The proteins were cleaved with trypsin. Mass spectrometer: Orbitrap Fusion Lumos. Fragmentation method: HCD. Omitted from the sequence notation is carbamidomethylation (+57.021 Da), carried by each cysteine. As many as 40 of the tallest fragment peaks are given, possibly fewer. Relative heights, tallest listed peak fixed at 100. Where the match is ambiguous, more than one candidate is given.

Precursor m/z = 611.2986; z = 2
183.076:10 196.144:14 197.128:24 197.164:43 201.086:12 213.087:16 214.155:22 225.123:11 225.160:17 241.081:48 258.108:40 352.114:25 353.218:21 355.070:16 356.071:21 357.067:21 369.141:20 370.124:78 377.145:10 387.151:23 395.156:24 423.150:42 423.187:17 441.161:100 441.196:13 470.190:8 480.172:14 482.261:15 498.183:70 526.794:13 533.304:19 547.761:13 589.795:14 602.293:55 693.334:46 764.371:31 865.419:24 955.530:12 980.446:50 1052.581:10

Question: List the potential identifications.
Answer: QLDTACSGLTR
Confidence: 99%

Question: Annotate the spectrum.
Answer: 602.293 prec-18^2+; 980.446 y9; 693.334 y6; 764.371 y7; 865.419 y8; 214.155 a2; 533.304 y5; 441.196 b4-17; 225.123 b2-17

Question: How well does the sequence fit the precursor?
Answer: theoretical_mz=611.2982; error=+0.6 ppm.

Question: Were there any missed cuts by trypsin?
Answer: None.

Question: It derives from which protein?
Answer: Dynamin-like GTPase MGM1, mitochondrial (MGM1, G0SGC7, Chaetomium thermophilum), residues 631 to 641.

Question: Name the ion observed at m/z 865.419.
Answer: The identity of the m/z 865.419 peak is y8: the last 8 residues (TACSGLTR), charge 1+.